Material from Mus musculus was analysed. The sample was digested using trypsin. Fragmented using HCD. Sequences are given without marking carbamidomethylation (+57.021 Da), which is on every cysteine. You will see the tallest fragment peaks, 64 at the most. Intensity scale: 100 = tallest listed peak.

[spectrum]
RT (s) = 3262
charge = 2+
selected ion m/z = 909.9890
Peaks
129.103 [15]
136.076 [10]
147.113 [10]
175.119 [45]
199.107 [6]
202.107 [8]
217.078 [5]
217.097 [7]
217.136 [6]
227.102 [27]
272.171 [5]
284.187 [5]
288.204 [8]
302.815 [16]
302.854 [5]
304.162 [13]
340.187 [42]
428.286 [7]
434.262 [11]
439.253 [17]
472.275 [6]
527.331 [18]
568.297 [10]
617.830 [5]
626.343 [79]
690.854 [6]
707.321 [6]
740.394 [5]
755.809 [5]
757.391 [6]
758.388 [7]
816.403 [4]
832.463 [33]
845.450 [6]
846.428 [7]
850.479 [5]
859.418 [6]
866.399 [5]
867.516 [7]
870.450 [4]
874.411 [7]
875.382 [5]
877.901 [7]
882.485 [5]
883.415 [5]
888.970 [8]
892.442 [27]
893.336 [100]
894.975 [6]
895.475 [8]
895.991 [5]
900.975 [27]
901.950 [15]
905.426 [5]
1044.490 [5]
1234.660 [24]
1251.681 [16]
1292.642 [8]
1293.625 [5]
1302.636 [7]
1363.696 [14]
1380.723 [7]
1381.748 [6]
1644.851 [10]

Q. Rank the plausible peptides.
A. (+26)-EALVEPASESPRPALAR
Conf.: 0.90

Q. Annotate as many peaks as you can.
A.
y12²⁺ 626.34
y1 175.12
b3 340.19
y16²⁺ 832.46
b2 227.10
precursor-H2O²⁺ 900.98
y12-NH3 1234.66
y5 527.33
b4 439.25
y12 1251.68
y13-NH3 1363.70
y8²⁺ 434.26
b16 1644.85
b5 568.30
b12 1292.64
y13 1380.72
y8 867.52
a2 199.11
y13²⁺ 690.85
y8-NH3 850.48
y14²⁺ 740.39
y12-NH3²⁺ 617.83

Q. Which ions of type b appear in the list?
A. b2, b3, b4, b5, b12 and b16.

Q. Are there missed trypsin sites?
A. It has none.

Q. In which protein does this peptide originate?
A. Na(+)/H(+) exchange regulatory cofactor NHE-RF1 (Nherf1, P70441), residues 266 to 282.